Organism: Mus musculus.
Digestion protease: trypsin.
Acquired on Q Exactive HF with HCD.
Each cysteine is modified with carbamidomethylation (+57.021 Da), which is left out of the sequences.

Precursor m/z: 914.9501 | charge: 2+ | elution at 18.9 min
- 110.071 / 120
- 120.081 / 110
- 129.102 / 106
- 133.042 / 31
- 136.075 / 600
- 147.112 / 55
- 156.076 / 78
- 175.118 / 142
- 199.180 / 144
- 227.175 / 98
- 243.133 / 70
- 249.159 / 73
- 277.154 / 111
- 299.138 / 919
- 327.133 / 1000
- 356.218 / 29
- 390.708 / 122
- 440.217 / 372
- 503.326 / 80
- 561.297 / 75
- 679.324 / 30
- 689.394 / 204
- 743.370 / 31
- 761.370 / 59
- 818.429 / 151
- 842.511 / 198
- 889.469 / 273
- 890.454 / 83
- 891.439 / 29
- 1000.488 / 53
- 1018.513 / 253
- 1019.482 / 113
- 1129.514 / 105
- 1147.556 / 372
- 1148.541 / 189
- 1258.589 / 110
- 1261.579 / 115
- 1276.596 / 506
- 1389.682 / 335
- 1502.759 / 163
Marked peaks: 147.112 (y1), 503.326 (y4), 689.394 (y6), 818.429 (y7), 889.469 (y8), 1018.513 (y9), 1147.556 (y10), 1276.596 (y11), 1389.682 (y12), 1502.759 (y13), 327.133 (b2), 440.217 (b3), 129.102 (y1-H2O), 1258.589 (y11-H2O), 743.370 (y13-NH3++), 299.138 (a2), 199.180 (int. LL-CO), 227.175 (int. LL), 243.133 (int. LE), 249.159 (int. YL-CO), 277.154 (int. YL), 356.218 (int. LLE), 136.075 (immonium Y)
Leading candidate: YYLLEEEAEGETVRK
Probability correct: 99%
Also possible: none found
Error: -1.9 ppm; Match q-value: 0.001; Source protein: NACHT, LRR and PYD domains-containing protein 3 (Nlrp3, Q8R4B8); Cleavage: one end was not made by the enzyme; Stretches of unproven order: G10-E11, T12-R14